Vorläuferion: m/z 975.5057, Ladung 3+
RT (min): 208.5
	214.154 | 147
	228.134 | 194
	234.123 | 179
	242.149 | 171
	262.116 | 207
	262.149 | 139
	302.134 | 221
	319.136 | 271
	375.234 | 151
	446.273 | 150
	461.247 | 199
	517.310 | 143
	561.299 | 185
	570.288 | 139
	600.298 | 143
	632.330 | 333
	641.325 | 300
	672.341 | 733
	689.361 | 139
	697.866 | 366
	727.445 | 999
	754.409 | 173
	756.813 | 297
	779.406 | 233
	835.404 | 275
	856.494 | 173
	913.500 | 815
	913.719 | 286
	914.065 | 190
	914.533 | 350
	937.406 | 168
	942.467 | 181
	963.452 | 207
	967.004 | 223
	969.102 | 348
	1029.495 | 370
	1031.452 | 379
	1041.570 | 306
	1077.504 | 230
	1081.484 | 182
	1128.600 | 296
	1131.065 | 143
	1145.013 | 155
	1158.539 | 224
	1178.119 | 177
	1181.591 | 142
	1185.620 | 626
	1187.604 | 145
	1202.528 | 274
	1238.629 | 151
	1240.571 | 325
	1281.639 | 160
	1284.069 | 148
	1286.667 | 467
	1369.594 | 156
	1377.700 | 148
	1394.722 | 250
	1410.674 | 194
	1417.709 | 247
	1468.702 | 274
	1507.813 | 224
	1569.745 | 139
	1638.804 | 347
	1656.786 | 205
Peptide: QINDVPDRETLLLMTGSQGEPLAALSR
P(correct): 99%
Calculated monoisotopic mass: 2923.5073 Da | Error: -4.1 ppm | Matched intensity: 43% | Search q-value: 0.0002 | Measured neutral mass: 2923.495 Da
Ion assignments:
	214.154 | 147 = a_2
	228.134 | 194 = internal-IN
	234.123 | 179 = ?
	242.149 | 171 = b_2
	262.116 | 207 = ?
	262.149 | 139 = y_2
	302.134 | 221 = ?
	319.136 | 271 = ?
	375.234 | 151 = y_3
	446.273 | 150 = y_4
	461.247 | 199 = ?
	517.310 | 143 = y_5
	561.299 | 185 = ?
	570.288 | 139 = b_5
	600.298 | 143 = ?
	632.330 | 333 = ?
	641.325 | 300 = b_11^2
	672.341 | 733 = ?
	689.361 | 139 = b_12-NH3^2
	697.866 | 366 = b_12^2
	727.445 | 999 = y_7
	754.409 | 173 = b_13^2
	756.813 | 297 = ?
	779.406 | 233 = ?
	835.404 | 275 = ?
	856.494 | 173 = y_8
	913.500 | 815 = y_9
	913.719 | 286 = ?
	914.065 | 190 = ?
	914.533 | 350 = ?
	937.406 | 168 = ?
	942.467 | 181 = ?
	963.452 | 207 = ?
	967.004 | 223 = ?
	969.102 | 348 = ?
	1029.495 | 370 = ?
	1031.452 | 379 = ?
	1041.570 | 306 = y_10
	1077.504 | 230 = ?
	1081.484 | 182 = ?
	1128.600 | 296 = y_11
	1131.065 | 143 = ?
	1145.013 | 155 = ?
	1158.539 | 224 = ?
	1178.119 | 177 = y_22^2
	1181.591 | 142 = ?
	1185.620 | 626 = y_12
	1187.604 | 145 = ?
	1202.528 | 274 = ?
	1238.629 | 151 = ?
	1240.571 | 325 = ?
	1281.639 | 160 = b_11
	1284.069 | 148 = ?
	1286.667 | 467 = y_13
	1369.594 | 156 = ?
	1377.700 | 148 = b_12-NH3
	1394.722 | 250 = b_12
	1410.674 | 194 = ?
	1417.709 | 247 = y_14
	1468.702 | 274 = ?
	1507.813 | 224 = b_13
	1569.745 | 139 = ?
	1638.804 | 347 = ?
	1656.786 | 205 = ?

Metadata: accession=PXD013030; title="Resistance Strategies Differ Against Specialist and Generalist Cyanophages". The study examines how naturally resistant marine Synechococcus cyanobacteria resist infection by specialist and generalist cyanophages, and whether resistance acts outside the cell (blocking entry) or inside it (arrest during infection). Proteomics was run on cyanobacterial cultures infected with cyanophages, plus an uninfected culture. Conditions of this sample: organism: Synechococcus; treatment: uninfected. For digestion, trypsin was used. Fragmentation: HCD; instrument: Q Exactive.